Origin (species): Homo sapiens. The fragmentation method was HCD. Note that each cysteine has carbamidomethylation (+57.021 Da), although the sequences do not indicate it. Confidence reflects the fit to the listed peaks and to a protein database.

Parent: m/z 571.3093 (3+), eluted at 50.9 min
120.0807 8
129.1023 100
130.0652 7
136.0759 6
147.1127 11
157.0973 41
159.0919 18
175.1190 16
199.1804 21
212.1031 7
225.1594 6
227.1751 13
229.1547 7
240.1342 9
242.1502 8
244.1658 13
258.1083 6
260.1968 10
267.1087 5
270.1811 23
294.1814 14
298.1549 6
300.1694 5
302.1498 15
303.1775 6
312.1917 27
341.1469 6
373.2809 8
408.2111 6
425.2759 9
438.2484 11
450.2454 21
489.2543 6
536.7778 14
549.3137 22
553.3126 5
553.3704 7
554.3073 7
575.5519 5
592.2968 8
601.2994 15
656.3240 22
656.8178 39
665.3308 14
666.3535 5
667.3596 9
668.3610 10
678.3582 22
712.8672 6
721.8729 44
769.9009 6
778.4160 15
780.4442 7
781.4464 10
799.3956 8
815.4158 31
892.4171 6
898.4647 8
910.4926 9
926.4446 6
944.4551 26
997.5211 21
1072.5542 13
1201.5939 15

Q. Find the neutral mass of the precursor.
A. The neutral mass is 1710.906 Da, from (m/z − 1.00728) × 3.

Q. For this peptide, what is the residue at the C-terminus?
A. Arginine (R)

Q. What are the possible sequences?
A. (carb)-LLLQEKEHEVFQR
Posterior probability: 99%

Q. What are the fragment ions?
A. 120.0807 (immonium F), 129.1023 (a1), 157.0973 (b1), 175.1190 (y1), 199.1804 (internal LL-CO), 227.1751 (internal LL), 242.1502 (internal LQ), 258.1083 (internal QE), 267.1087 (internal EH), 270.1811 (b2), 303.1775 (y2), 408.2111 (y6 2+), 450.2454 (y3), 536.7778 (y8 2+), 549.3137 (y4), 592.2968 (y9-H2O 2+), 601.2994 (y9 2+), 656.3240 (y10-H2O 2+), 656.8178 (y10-NH3 2+), 665.3308 (y10 2+), 678.3582 (y5), 712.8672 (y11-H2O 2+), 721.8729 (y11 2+), 769.9009 (y12-NH3 2+), 778.4160 (y12 2+), 815.4158 (y6), 926.4446 (y7-H2O), 944.4551 (y7), 1072.5542 (y8), 1201.5939 (y9)

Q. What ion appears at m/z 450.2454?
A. m/z 450.2454 is identified as y3, representing the last 3 residues (FQR), charge 1+.

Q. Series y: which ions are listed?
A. y1, y2, y3, y4, y5, y6, y7, y8, y9, y10, y11 and y12.

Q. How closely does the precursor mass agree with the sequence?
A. The m/z should be 571.3090 in theory, so the error is +0.4 ppm.

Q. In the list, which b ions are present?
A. b1 and b2.